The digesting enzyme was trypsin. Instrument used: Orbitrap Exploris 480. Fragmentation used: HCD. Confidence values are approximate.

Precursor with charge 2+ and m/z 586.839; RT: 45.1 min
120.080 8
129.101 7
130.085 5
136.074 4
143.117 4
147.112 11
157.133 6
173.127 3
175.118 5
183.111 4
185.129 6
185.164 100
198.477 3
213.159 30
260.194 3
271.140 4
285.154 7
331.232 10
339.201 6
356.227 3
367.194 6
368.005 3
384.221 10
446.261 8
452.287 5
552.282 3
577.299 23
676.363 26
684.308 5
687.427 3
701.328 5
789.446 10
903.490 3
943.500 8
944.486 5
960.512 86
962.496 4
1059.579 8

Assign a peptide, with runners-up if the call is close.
{"LVGNLVMDALK": "confident, 99%"}

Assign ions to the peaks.
129.101 y1-H2O | 130.085 y1-NH3 | 147.112 y1 | 157.133 AL-CO internal | 185.129 AL internal | 185.164 a2 | 213.159 b2 | 260.194 y2 | 271.140 VGN internal | 285.154 GNL internal | 331.232 y3 | 356.227 a4 | 367.194 b4-NH3 | 384.221 b4 | 446.261 y4 | 577.299 y5 | 676.363 y6 | 789.446 y7 | 903.490 y8 | 960.512 y9 | 1059.579 y10